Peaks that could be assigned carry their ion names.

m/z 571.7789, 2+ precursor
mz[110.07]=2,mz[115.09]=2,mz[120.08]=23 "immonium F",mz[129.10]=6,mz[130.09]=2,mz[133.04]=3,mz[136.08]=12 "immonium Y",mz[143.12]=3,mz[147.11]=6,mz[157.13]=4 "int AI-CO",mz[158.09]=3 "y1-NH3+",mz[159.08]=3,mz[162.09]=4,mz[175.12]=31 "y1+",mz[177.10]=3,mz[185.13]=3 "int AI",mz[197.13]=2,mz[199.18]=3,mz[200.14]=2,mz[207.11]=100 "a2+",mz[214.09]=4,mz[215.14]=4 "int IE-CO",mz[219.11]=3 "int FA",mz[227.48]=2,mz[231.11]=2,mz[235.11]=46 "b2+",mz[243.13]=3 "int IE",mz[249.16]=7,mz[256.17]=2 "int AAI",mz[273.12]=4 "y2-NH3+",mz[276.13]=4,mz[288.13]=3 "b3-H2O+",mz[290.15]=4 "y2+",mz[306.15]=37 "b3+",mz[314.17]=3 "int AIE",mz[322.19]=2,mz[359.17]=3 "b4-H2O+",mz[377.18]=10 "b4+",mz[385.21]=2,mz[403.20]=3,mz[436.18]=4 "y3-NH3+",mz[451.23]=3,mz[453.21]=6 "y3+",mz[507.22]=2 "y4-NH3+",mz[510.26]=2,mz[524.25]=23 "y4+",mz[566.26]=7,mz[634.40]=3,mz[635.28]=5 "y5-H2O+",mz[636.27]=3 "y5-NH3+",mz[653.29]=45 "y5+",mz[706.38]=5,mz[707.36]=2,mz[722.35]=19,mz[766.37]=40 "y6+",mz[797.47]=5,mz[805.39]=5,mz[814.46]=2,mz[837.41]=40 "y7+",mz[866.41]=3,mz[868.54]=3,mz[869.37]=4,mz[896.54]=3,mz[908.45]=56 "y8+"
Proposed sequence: SFAAIEAYDR
Certainty: 99%
Share of listed intensity explained: 80%
Backbone bonds with an ion: 8 of 9
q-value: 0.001
Order not shown by the fragments: S1-F2

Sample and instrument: Digestion enzyme: trypsin. Instrument: Q Exactive HF, HCD.